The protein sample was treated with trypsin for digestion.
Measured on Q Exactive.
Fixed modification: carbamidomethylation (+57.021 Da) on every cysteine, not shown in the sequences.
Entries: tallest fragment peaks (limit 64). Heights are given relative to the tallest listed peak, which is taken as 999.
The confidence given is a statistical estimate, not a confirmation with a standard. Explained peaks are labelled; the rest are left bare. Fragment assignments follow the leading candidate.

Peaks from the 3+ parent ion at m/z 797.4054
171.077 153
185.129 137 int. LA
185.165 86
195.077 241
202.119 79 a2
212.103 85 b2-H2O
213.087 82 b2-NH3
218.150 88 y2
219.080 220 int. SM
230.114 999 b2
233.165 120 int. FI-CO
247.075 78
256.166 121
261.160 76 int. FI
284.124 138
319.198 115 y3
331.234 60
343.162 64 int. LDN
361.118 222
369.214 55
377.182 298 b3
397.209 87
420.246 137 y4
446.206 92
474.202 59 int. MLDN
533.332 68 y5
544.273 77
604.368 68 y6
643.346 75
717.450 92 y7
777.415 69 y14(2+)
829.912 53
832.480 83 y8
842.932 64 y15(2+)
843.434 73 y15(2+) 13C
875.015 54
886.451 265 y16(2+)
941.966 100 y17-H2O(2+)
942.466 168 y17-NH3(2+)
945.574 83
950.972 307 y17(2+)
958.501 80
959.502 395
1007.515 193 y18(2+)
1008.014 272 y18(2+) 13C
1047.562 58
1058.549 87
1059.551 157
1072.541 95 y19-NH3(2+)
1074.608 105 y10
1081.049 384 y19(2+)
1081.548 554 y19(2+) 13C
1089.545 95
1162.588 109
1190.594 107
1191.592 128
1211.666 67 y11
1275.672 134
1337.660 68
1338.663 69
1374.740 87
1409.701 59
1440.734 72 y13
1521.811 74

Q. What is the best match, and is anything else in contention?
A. TQFIESMLDNHEIDLALTTAK
Reliability: 99%

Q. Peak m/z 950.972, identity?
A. The signal at m/z 950.972 is annotated y17(2+): the last 17 residues (ESMLDNHEIDLALTTAK), charge 2+.

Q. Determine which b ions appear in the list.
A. b2 and b3.

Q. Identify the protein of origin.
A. Transcriptional regulator LrhA (lrhA, A0A6L9JNX2), residues 137 to 157.